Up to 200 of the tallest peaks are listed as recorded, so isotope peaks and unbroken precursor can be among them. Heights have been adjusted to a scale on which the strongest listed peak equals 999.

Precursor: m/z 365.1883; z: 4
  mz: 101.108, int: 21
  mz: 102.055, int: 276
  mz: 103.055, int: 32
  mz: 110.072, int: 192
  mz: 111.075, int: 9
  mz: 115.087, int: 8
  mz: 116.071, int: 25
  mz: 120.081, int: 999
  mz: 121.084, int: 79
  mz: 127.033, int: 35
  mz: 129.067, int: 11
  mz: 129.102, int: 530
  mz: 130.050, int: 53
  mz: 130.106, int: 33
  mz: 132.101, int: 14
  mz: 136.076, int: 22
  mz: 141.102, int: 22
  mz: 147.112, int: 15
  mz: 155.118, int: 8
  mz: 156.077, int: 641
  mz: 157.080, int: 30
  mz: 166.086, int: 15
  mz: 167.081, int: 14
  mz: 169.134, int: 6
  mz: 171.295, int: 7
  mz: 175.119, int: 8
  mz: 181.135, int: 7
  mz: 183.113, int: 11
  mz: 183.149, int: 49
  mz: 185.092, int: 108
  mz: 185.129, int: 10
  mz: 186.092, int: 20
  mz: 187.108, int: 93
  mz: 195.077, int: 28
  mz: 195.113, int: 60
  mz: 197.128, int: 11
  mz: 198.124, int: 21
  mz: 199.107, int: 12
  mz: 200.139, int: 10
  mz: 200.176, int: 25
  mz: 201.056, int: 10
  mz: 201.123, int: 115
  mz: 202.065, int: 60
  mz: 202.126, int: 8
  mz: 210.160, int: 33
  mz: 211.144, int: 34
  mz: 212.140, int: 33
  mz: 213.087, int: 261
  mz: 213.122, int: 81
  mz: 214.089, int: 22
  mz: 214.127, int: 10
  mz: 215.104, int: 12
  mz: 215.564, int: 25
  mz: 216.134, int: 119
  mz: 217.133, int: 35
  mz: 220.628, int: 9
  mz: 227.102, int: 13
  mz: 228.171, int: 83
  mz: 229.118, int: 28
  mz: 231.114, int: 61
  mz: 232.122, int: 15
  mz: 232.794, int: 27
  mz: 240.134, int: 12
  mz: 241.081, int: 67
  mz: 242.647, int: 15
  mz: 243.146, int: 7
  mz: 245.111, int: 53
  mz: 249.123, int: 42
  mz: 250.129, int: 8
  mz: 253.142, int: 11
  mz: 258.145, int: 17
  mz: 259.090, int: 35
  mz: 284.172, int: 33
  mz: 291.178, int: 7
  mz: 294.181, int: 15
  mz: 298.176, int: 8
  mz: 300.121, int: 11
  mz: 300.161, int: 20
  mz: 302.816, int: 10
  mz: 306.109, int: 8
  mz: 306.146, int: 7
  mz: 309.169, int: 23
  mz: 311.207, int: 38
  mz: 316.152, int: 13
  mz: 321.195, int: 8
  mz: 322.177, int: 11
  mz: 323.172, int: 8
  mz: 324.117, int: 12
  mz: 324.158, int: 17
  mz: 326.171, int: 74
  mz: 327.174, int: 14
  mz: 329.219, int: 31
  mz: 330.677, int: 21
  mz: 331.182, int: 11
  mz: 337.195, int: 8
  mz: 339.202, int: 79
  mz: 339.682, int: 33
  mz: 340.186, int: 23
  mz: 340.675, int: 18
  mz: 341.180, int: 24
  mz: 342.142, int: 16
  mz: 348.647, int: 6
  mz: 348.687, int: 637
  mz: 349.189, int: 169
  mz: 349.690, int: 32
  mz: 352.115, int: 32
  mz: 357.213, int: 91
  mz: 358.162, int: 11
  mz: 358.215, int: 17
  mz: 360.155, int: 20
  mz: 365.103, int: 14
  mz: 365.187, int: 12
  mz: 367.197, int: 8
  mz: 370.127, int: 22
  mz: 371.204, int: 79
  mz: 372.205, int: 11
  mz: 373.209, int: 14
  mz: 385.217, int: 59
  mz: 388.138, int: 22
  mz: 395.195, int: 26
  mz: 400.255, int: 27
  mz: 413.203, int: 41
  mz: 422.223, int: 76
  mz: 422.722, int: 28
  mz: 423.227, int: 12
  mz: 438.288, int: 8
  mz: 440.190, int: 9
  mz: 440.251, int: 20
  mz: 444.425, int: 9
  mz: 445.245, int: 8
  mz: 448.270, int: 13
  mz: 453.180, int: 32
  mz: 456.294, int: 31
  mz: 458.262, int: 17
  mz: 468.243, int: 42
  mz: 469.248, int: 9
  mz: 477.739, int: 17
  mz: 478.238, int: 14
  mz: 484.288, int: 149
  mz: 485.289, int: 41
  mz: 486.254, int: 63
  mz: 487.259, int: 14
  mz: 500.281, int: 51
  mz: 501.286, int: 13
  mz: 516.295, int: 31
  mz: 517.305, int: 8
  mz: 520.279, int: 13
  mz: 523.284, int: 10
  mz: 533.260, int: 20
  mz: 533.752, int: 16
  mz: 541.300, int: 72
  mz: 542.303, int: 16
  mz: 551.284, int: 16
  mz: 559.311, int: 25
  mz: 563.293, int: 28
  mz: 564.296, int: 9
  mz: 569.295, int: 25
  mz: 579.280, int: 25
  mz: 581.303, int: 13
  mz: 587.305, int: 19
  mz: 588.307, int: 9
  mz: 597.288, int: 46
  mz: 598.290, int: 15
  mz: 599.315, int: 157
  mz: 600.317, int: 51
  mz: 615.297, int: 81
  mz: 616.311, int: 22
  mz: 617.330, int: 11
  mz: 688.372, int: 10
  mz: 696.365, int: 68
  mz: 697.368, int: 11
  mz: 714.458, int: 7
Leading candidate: KVEEEFPDLSKH
Match confidence: 0.99
Modified residues: none
Elemental formula: C65H100N16O22
Calculated mass: 1456.7198 Da
Share of listed intensity explained: 68%
Bond coverage: 10 of 11
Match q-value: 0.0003
Precursor neutral mass: 1456.724 Da
Identified fragments: 101.108 -> a1, 102.055 -> imm E, 110.072 -> imm H, 111.075 -> imm H+i, 120.081 -> imm F, 121.084 -> imm F+i, 156.077 -> y1, 157.080 -> y1+i, 183.113 -> internal LS-H2O, 185.092 -> internal PD-CO, 198.124 -> internal SK-H2O, 200.176 -> a2, 201.123 -> internal LS, 202.126 -> internal LS+i, 210.160 -> b2-H2O, 211.144 -> b2-NH3, 213.087 -> internal PD, 214.089 -> internal PD+i, 216.134 -> internal SK, 228.171 -> b2, 229.118 -> internal VE, 232.794 -> y6³⁺, 242.647 -> y4²⁺, 284.172 -> y2, 300.161 -> y5²⁺, 316.152 -> internal DLS, 326.171 -> internal PDL, 327.174 -> internal PDL+i, 329.219 -> a3, 339.202 -> b3-H2O, 339.682 -> y6-H2O²⁺, 340.186 -> y6-H2O²⁺+i, 348.687 -> y6²⁺, 349.189 -> y6²⁺+i, 349.690 -> y6²⁺+2i, 357.213 -> b3, 358.162 -> internal VEE, 358.215 -> b3+i, 360.155 -> internal FPD, 365.187 -> precursor⁴⁺, 370.127 -> internal EEE-H2O, 371.204 -> y3, 372.205 -> y3+i, 388.138 -> internal EEE, 413.203 -> internal PDLS, 422.223 -> y7²⁺, 422.722 -> y7²⁺+i, 423.227 -> y7²⁺+2i, 458.262 -> a4, 468.243 -> b4-H2O, 469.248 -> b4-H2O+i, 477.739 -> y8-H2O²⁺, 478.238 -> y8-H2O²⁺+i, 484.288 -> y4, 485.289 -> y4+i, 486.254 -> b4, 487.259 -> b4+i, 541.300 -> internal PDLSK, 542.303 -> internal PDLSK+i, 581.303 -> y5-H2O, 587.305 -> a5, 588.307 -> a5+i, 597.288 -> b5-H2O, 598.290 -> b5-H2O+i, 599.315 -> y5, 600.317 -> y5+i, 615.297 -> b5, 696.365 -> y6, 697.368 -> y6+i

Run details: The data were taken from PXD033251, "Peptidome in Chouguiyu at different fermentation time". Source organism: Siniperca chuatsi. The peptides were analyzed without enzymatic digestion. MS instrument: Q Exactive HF | fragmentation: HCD.